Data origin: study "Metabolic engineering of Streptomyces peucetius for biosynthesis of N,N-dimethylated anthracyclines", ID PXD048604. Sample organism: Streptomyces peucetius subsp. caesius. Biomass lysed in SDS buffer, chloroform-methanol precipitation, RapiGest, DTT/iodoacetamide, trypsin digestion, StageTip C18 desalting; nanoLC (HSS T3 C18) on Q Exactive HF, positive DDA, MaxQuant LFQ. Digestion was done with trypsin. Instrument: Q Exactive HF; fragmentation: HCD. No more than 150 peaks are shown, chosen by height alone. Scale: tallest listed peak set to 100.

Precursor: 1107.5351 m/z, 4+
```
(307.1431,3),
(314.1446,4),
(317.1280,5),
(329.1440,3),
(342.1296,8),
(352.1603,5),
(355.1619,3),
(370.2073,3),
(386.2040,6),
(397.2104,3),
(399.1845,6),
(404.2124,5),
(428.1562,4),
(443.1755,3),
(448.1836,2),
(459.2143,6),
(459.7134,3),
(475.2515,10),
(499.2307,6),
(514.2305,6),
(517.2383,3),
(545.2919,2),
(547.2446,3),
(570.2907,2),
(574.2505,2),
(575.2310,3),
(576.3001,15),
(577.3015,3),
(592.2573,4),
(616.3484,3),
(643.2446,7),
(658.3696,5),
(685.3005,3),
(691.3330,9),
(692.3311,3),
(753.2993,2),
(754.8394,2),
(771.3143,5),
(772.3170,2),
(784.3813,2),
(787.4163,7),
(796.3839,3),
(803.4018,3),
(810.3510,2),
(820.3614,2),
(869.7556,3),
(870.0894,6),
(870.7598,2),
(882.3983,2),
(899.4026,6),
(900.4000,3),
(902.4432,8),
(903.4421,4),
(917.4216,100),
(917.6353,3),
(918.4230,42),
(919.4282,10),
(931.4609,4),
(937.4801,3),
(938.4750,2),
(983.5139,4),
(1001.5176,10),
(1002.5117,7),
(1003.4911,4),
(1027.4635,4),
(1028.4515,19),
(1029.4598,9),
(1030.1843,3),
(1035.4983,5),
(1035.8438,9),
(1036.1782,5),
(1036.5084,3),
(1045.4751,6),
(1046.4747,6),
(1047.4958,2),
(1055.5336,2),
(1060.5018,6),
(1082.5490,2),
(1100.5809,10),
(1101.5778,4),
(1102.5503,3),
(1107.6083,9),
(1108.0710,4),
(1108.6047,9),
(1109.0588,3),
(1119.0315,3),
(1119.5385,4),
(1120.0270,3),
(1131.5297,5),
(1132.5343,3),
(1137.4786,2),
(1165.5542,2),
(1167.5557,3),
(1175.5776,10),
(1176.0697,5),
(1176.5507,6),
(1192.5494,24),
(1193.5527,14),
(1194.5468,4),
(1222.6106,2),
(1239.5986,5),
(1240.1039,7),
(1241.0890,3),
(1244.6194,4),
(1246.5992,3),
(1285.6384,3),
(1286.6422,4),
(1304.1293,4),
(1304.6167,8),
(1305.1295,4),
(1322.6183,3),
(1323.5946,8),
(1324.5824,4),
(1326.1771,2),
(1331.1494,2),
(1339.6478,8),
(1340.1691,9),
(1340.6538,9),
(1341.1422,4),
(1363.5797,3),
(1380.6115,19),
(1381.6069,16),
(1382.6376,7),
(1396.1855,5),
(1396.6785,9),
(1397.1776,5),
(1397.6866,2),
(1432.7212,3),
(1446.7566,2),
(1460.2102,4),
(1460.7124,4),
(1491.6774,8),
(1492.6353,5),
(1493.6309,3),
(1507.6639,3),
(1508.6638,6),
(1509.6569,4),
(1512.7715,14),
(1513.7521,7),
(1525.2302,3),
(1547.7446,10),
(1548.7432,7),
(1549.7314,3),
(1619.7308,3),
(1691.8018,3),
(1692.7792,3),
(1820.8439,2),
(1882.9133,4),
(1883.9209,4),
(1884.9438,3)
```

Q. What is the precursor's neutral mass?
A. From (m/z − 1.00728) × 4 we get 4426.111 Da.

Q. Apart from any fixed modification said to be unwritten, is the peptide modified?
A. No modifications to list.

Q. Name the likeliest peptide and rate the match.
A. VDTTKLEDVVGQFDPTHPEQLQEALQQGMFQPEDTAEQK
Confidence: 99%

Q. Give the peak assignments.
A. internal QQG at 314.14, internal QGM at 317.13, internal QEA at 329.14, internal PED at 342.13, internal PEQ at 355.16, internal QLQ at 370.21, y3-H2O at 386.20, b4-H2O at 399.18, y3 at 404.21, internal PEDT at 443.18, internal GQFD at 448.18, y8²⁺ at 459.21, y8²⁺ M+1 at 459.71, y4 at 475.25, y9-H2O²⁺ at 514.23, b5 at 545.29, b11-H2O²⁺ at 570.29, y5 at 576.30, y5 M+1 at 577.30, b6 at 658.37, y6 at 691.33, y6 M+1 at 692.33, y13²⁺ at 754.84, b7 at 787.42, y14-NH3²⁺ at 810.35, y7 at 820.36, b23³⁺ at 869.76, b23³⁺ M+1 at 870.09, y8-H2O at 899.40, y8-H2O M+1 at 900.40, b8 at 902.44, b8 M+1 at 903.44, y8 at 917.42, y8 M+1 at 918.42, y8 M+2 at 919.43, b9-H2O at 983.51, b9 at 1001.52, y9-H2O at 1027.46, y9-NH3 at 1028.45, y9-NH3 M+1 at 1029.46, b28³⁺ at 1035.50, y9 at 1045.48, b19-NH3²⁺ at 1046.47, b10-H2O at 1082.55, b10 at 1100.58, b10 M+1 at 1101.58, b20²⁺ at 1119.03, b20²⁺ M+1 at 1119.54, b21²⁺ at 1175.58, b21²⁺ M+1 at 1176.07, y10 at 1192.55, y10 M+1 at 1193.55, y10 M+2 at 1194.55, b22²⁺ at 1239.60, b22²⁺ M+1 at 1240.10, b12 at 1285.64, b12 M+1 at 1286.64, b23²⁺ at 1304.13, y11 at 1323.59, b24-NH3²⁺ at 1331.15, b24²⁺ at 1339.65, y12-NH3 at 1363.58, y12 at 1380.61, y12 M+1 at 1381.61, b25²⁺ at 1396.19, b25²⁺ M+1 at 1396.68, b25²⁺ M+2 at 1397.18, b25²⁺ M+3 at 1397.69, b13 at 1432.72, b26²⁺ at 1460.21, b26²⁺ M+1 at 1460.71, y13 at 1508.66, y13 M+1 at 1509.66, b14 at 1547.74, b14 M+1 at 1548.74, y14-NH3 at 1619.73, b30²⁺ at 1691.80, y16 at 1820.84, b17 at 1882.91, b17 M+1 at 1883.92

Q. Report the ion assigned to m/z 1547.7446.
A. The peak at m/z 1547.7446 is b14: the first 14 residues (VDTTKLEDVVGQFD), charge 1+.

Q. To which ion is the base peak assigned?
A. Peak m/z 917.4216 -> y8: the last 8 residues (PEDTAEQK), charge 1+.

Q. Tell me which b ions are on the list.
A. b5, b6, b7, b8, b9, b10, b12, b13, b14, b17, b20, b21, b22, b23, b24, b25, b26, b28 and b30.

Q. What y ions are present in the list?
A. y3, y4, y5, y6, y7, y8, y9, y10, y11, y12, y13 and y16.